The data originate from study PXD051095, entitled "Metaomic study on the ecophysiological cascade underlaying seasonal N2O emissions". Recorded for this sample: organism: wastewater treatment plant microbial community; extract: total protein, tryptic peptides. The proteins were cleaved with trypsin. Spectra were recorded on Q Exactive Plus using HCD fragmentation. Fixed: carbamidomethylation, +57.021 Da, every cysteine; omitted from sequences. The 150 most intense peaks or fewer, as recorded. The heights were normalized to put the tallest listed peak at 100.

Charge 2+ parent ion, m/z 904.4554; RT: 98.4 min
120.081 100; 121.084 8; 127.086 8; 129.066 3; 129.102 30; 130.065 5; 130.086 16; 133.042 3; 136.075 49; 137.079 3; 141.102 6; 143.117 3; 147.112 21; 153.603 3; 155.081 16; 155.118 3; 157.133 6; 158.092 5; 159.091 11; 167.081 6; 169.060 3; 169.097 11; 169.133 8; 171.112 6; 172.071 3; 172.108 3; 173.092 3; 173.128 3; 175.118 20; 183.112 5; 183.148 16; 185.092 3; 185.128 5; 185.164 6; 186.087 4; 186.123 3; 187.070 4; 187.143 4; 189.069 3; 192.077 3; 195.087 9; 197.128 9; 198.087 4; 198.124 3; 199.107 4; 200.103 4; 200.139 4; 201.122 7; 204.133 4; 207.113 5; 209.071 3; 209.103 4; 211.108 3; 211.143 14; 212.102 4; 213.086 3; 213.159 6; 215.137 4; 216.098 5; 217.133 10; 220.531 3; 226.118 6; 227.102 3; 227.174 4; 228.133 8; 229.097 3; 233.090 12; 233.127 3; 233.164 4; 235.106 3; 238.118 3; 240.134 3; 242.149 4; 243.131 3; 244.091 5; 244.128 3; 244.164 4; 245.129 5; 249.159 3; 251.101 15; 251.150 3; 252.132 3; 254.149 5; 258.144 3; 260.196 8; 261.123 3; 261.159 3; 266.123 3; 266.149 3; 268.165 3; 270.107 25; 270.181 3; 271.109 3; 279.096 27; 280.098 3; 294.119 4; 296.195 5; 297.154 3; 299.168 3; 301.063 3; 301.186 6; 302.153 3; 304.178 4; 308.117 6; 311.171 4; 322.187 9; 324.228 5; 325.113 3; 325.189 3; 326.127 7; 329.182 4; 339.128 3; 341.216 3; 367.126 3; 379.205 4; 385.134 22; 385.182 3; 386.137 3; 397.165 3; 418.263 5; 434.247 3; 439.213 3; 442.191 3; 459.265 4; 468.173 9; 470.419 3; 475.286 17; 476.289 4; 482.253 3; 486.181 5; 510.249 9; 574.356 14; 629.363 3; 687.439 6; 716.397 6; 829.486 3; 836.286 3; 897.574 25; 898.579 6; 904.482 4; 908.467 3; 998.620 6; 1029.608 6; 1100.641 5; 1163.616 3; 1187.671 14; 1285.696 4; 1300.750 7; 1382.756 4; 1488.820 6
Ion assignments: 147.112 [y1 +K], 260.196 [y2 +L], 418.263 [y4 +SA], 475.286 [y5 +G], 574.356 [y6 +V], 687.439 [y7 +I], 897.574 [y9 +PI], 998.620 [y10 +T], 1285.696 [y13 +GDD], 1382.756 [y14 +P], 279.096 [b2 +YD], 129.102 [y1-H2O], 130.086 [y1-NH3], 251.101 [a2], 198.087 [internal GSA-H2O], 216.098 [internal GSA], 226.118 [internal VGS-H2O], 244.128 [internal VGS], 270.107 [internal PGD], 270.181 [internal IVG], 324.228 [internal PII], 329.182 [internal GSAL], 385.134 [internal PGDD], 486.181 [internal PGDDT], 120.081 [immonium F], 136.075 [immonium Y], 121.084 [immonium F M+1], 137.079 [immonium Y M+1], 271.109 [internal PGD M+1], 280.098 [b2 M+1], 386.137 [internal PGDD M+1], 476.289 [y5 M+1], 898.579 [y9 M+1]
Assignment: YDFPGDDTPIIVGSALK - 99%
Mods: none
Monoisotopic mass: 1806.9040 Da
Error: -4.3 ppm
Stretches of unproven order: Y1-D2, G5-D7, P9-I10, S14-A15